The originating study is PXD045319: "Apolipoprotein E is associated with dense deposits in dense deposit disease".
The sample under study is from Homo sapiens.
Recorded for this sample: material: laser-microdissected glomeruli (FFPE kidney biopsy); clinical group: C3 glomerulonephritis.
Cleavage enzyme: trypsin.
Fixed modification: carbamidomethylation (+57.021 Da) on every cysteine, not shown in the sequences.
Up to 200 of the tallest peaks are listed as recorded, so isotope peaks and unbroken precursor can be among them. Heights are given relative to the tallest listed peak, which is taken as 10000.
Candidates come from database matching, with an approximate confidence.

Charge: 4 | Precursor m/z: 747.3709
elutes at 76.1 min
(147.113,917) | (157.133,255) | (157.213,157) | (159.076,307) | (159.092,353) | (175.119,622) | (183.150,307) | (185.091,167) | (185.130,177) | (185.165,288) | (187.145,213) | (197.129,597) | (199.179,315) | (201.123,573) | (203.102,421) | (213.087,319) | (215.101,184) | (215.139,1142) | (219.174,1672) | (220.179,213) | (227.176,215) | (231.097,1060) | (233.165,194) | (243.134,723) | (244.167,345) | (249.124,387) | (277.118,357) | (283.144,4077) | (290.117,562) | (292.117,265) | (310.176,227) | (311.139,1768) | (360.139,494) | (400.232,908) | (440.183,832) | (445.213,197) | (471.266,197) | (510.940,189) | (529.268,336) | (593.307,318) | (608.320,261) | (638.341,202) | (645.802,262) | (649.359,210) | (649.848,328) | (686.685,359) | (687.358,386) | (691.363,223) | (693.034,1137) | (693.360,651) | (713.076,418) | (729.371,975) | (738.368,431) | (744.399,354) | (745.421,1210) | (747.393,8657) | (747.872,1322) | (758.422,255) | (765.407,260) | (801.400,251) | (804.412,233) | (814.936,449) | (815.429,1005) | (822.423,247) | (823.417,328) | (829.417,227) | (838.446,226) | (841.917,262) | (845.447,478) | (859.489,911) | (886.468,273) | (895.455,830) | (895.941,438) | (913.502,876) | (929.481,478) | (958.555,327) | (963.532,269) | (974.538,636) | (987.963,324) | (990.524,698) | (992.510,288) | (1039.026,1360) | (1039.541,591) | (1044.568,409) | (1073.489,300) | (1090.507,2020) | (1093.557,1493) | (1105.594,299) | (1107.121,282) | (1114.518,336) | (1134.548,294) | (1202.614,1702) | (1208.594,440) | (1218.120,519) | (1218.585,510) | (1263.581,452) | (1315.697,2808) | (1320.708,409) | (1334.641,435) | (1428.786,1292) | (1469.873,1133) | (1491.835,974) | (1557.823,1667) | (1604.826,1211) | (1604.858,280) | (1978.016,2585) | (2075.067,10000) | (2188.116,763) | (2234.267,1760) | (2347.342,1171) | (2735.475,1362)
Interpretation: YFEITEEPPYIHFLNTFTSKEPQR (99%)
Chemical formula: C140H200N32O41 | Calculated monoisotopic mass: 2985.4549 Da | Explained intensity: 30% | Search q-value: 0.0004 | Organism: Homo sapiens | Order not shown by the fragments: Y1-F2, I4-E7, P9-I11, H12-F13, L14-N15, S19-K20, P22-Q23
Peak identities: 175.119 = y1 | 283.144 = a2 | 311.139 = b2 | 360.139 = int(TEE) | 400.232 = y3 | 440.183 = b3 | 529.268 = y4 | 608.320 = int(PPYIH) | 744.399 = y6 | 845.447 = y7 | 992.510 = y8 | 1093.557 = y9 | 1208.594 = y20-H2O++ | 1320.708 = y11 | 1604.826 = y13 | 1978.016 = y16 | 2075.067 = y17